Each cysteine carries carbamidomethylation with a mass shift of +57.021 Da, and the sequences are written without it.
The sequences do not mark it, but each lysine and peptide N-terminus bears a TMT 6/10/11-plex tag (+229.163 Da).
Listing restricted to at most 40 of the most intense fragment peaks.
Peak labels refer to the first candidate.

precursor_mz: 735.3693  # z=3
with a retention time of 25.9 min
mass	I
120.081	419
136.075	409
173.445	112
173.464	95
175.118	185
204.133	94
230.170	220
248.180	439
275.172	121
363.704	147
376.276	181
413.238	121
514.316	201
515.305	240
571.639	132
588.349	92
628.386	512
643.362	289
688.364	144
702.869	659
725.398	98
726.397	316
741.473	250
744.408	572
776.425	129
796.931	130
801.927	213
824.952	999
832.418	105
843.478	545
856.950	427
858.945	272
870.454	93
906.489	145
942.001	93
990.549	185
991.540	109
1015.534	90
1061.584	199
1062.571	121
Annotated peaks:
175.118	y1+
230.170	cleaved tag
515.305	b3+
628.386	b4+
741.473	b5+
832.418	y7+
First choice: VDALLQNCNDEQAESLR, 90%
Modified residues: only the fixed ones | Molecular formula: C87[13C]4H151N26[15N]O34S | Calculated mass: 2203.0742 Da | Precursor error: +5.4 ppm | Matched intensity: 15% | Bonds covered: 5 of 16 | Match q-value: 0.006 | Observed mass: 2203.086 Da | Order not shown by the fragments: V1-A3, Q6-D10, E11-L16

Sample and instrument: Sample organism: Arabidopsis thaliana. Experimental condition: material: seedling. The digest was prepared with trypsin. Instrument: Q Exactive (fragmentation by HCD).